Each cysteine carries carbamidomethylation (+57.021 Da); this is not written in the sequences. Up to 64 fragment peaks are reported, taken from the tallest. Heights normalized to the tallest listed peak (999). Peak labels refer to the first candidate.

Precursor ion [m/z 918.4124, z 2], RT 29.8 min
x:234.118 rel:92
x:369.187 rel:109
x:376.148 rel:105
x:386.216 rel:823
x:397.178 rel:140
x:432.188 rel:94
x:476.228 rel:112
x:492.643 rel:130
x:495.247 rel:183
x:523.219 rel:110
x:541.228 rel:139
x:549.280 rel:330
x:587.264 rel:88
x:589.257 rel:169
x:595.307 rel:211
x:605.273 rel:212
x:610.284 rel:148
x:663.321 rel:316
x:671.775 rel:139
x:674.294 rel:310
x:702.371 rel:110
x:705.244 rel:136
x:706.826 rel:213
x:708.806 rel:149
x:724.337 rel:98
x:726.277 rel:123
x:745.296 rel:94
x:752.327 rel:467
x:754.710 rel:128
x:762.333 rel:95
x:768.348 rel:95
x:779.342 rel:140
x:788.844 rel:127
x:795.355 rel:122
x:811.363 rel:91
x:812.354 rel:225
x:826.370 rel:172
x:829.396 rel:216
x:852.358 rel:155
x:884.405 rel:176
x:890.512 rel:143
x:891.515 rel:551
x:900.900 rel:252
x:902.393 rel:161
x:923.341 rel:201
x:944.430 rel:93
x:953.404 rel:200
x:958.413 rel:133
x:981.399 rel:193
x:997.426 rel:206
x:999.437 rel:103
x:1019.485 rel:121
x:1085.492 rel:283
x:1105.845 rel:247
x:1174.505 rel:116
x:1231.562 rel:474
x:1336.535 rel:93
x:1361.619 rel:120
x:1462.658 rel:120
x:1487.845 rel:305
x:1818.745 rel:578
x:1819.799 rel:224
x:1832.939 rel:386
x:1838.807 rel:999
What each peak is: 386.216 = y3 +PNR, 549.280 = y4 +Y, 663.321 = y5 +N, 826.370 = y6 +Y, 1231.562 = y10, 605.273 = b5, 752.327 = b6 +F, 953.404 = b8 +SN, 369.187 = y3-NH3, 779.342 = y13-NH3(2+), 587.264 = b5-H2O
Candidates, best first:
* NFNTQFSNGYNYPNR | 0.99
Formula: C81H110N24O26
Error: +4.3 ppm
Bond coverage: 7 of 14
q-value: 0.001
Protein: DUF3078 domain-containing protein (SAMN05444388_101411, A0A1M5GH43)
Precursor neutral mass: 1834.810 Da
Order taken from the database: N1-Q5, S7-N8, P13-R15

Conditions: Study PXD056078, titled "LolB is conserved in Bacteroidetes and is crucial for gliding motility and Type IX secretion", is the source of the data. The origin of the sample is Flavobacterium johnsoniae. The protease here was trypsin. Data acquired on timsTOF Pro.